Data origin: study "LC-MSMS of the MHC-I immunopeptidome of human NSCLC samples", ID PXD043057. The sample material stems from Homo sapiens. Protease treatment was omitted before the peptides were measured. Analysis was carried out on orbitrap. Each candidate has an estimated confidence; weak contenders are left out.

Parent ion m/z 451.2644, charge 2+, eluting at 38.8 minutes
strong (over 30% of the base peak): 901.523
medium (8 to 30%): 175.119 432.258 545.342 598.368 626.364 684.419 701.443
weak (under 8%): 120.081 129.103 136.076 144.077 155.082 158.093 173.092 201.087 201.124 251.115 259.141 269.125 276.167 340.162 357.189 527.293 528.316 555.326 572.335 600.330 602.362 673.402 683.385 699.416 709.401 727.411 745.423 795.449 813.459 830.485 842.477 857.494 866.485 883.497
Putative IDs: {"AERLGVTR": "almost certain, 99%"}
PTMs: none | Formula: C37H68N14O12 | Precursor error: +0.1 ppm | Backbone bonds with an ion: 7 of 7 | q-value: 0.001 | From protein: Microtubule-actin cross-linking factor 1, isoforms 1/2/3/4/5 (MACF1, Q9UPN3) | Residues: 262-269 | Taxon: Homo sapiens | Precursor neutral mass: 900.514 Da
Annotated peaks:
175.119 y1
276.167 y2
432.258 y4
545.342 y5
701.443 y6
830.485 y7
201.087 b2
357.189 b3
527.293 b5
626.364 b6
727.411 b7
158.093 y1-NH3
259.141 y2-NH3
528.316 y5-NH3
684.419 y6-NH3
813.459 y7-NH3
340.162 b3-NH3
709.401 b7-H2O
173.092 a2
598.368 a6
699.416 a7
901.523 p
201.124 int. VT